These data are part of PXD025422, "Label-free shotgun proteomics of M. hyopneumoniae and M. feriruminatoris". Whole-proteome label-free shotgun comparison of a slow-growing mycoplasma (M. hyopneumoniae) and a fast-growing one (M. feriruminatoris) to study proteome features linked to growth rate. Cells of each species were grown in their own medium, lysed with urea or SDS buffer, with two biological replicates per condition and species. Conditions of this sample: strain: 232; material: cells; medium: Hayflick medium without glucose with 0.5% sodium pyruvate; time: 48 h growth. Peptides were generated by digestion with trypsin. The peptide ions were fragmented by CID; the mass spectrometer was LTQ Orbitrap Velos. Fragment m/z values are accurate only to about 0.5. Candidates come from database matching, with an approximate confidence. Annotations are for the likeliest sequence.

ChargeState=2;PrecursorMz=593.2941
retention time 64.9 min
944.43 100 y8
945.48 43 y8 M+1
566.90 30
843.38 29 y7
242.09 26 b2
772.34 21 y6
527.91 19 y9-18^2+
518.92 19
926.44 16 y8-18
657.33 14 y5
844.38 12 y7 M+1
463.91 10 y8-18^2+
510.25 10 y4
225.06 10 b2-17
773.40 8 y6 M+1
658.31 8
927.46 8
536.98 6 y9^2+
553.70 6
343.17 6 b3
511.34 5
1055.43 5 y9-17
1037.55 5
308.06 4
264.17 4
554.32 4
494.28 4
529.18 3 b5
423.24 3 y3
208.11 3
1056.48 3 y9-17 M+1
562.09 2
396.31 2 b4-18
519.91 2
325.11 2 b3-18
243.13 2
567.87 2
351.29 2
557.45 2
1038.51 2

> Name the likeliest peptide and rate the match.
LQTADFSFEK
Assignment confidence: 99%